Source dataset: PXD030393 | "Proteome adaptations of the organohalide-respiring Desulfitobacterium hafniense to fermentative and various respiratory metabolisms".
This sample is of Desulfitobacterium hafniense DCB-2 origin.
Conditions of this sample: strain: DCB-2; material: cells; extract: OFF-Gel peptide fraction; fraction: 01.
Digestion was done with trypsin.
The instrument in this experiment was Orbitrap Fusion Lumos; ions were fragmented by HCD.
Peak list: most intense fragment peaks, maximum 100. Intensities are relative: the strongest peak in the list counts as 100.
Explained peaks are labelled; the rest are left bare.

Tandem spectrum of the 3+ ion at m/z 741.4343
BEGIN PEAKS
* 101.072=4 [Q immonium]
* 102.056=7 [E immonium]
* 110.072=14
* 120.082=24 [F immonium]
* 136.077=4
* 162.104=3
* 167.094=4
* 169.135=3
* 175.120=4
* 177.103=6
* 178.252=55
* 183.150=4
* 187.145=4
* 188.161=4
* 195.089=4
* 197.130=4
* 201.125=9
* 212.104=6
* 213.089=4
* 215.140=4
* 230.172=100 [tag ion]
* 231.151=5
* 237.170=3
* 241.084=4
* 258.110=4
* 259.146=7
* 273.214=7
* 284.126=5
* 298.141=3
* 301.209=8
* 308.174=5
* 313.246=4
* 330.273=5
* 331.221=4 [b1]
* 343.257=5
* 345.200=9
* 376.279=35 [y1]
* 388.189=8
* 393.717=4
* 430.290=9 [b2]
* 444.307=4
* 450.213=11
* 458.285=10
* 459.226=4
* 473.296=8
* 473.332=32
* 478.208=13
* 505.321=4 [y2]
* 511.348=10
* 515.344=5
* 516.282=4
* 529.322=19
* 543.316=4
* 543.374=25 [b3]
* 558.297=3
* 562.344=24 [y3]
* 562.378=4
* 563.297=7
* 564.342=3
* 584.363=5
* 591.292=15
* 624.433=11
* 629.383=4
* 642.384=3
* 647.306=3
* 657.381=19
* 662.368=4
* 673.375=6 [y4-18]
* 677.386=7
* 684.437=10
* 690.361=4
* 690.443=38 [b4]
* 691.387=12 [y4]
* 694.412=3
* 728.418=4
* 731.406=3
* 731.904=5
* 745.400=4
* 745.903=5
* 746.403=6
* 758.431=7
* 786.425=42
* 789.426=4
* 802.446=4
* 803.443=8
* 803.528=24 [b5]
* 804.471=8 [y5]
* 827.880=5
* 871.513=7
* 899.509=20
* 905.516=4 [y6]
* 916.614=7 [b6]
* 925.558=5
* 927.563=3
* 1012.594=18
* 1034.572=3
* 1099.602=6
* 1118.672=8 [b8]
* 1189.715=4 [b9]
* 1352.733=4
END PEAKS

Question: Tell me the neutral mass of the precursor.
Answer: 2221.281 Da; that is (m/z − 1.00728) times 3.

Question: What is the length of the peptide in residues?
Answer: It contains 16 residues.

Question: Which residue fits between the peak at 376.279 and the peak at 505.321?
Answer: The gap is 129.042, which matches glutamate (E), residue mass 129.043.

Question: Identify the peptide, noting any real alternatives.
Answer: (+229.16)-TVLFILSDAQTLEGEK(+229.16)
Assignment confidence: 0.99

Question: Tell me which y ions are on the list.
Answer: y1, y2, y3, y4, y5 and y6.

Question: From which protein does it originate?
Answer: VWA containing CoxE family protein (Dhaf_4081, B8FT74), residues 368 to 383.

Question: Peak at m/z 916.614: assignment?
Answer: The peak at m/z 916.614 belongs to b6, i.e. the first 6 residues (TVLFIL), charge 1+.